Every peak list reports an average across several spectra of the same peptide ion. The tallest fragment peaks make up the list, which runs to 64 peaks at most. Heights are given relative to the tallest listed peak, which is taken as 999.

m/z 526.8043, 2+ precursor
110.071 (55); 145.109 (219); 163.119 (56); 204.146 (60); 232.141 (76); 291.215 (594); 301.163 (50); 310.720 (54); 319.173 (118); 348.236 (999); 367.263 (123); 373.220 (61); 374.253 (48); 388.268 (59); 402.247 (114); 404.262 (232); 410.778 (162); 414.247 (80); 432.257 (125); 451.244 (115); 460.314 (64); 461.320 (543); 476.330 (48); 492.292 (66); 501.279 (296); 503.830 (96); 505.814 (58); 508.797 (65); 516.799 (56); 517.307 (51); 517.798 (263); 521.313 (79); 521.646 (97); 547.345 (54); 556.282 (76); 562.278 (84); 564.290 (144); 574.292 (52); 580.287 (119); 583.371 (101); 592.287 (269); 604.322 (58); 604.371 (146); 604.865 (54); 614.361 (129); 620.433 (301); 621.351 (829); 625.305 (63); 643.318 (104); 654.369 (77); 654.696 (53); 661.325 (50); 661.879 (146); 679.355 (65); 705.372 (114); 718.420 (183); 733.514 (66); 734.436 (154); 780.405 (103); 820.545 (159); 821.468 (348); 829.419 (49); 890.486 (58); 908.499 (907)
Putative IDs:
  [+144.1021]-SSLC[+57.0215]IGK[+144.1021] | high, 99%
Mods: an iTRAQ 4-plex tag on the N-terminus, carbamidomethylation on C4 and an iTRAQ 4-plex tag on K7; Chemical formula: C39[13C]6H81N11[15N]2O13S; Monoisotopic mass: 1051.5940 Da; Order taken from the database: none
Annotated peaks:
291.215: y1 +K[+144.1021]
348.236: y2 +G
461.320: y3 +I
621.351: y4 +C[+57.0215]
734.436: y5 +L
821.468: y6 +S
232.141: b1 +[+144.1021]-S
319.173: b2 +S
432.257: b3 +L
592.287: b4 +C[+57.0215]
705.372: b5 +I
604.322: y4-NH3
301.163: b2-H2O
414.247: b3-H2O
204.146: a1
404.262: a3
564.290: a4
517.798: prec-H2O^2+
145.109: whole tag

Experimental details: Organism(s): Plasmodium falciparum. Ion dissociation was performed by HCD.